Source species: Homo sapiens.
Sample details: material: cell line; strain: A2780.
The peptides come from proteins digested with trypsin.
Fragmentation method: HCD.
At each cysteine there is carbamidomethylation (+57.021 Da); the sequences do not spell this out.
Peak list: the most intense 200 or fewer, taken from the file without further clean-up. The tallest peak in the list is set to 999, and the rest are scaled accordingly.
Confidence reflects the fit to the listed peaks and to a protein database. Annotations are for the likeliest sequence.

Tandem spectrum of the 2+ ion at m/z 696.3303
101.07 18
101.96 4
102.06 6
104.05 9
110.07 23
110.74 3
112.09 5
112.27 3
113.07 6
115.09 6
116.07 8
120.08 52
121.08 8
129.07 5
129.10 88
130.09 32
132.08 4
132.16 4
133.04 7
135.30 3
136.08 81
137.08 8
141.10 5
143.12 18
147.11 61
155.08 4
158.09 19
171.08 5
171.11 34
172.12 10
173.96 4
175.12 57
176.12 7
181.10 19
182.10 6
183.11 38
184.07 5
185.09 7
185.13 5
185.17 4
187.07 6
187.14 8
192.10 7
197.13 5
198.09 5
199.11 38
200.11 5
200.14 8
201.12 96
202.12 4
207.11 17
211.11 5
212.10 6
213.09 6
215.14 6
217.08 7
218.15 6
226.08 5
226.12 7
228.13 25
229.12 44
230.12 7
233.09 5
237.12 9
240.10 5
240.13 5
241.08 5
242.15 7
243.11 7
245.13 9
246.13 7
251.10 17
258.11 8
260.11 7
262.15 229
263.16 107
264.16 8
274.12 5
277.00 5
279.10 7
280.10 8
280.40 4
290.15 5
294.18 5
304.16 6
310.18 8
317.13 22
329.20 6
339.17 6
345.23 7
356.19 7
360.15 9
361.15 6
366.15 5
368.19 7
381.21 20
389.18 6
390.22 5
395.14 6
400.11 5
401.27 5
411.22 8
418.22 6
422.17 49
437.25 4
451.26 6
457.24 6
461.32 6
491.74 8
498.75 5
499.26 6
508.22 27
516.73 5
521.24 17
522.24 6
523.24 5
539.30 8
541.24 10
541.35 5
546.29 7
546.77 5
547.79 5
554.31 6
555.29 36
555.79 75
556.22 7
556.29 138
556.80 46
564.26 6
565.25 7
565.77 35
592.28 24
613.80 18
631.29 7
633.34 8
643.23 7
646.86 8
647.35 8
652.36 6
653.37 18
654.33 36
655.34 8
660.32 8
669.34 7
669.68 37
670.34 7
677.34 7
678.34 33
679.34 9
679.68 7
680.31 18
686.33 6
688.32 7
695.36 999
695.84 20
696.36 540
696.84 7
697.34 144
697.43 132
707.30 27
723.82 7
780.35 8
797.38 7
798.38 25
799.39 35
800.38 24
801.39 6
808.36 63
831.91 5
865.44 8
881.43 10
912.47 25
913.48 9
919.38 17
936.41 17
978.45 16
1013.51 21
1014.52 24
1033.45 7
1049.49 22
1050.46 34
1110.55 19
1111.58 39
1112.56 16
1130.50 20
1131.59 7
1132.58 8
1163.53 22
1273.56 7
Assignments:
mz,ion
147.11,y1 +K
422.17,y3 +CD
521.24,y4 +V
592.28,y5 +A
707.30,y6 +D
808.36,y7 +T
936.41,y8 +Q
1050.46,y9 +N
1163.53,y10 +L
229.12,b2 +EV
1130.50,b10
129.10,y1-H2O
130.09,y1-NH3
919.38,y8-NH3
1033.45,y9-NH3
516.73,y9-H2O^2
211.11,b2-H2O
102.06,a1
201.12,a2
356.19,internal-LNQ
457.24,internal-LNQT
101.07,Q immonium
133.04,C(cam) immonium
522.24,y4 M+1
Sequence: EVLNQTDAVCDK (high)
Elemental formula: C56H94N16O23S | Precursor error: +4.5 ppm | Taxon: Homo sapiens | Measured neutral mass: 1390.646 Da | Residues whose order the peaks leave open: E1-V2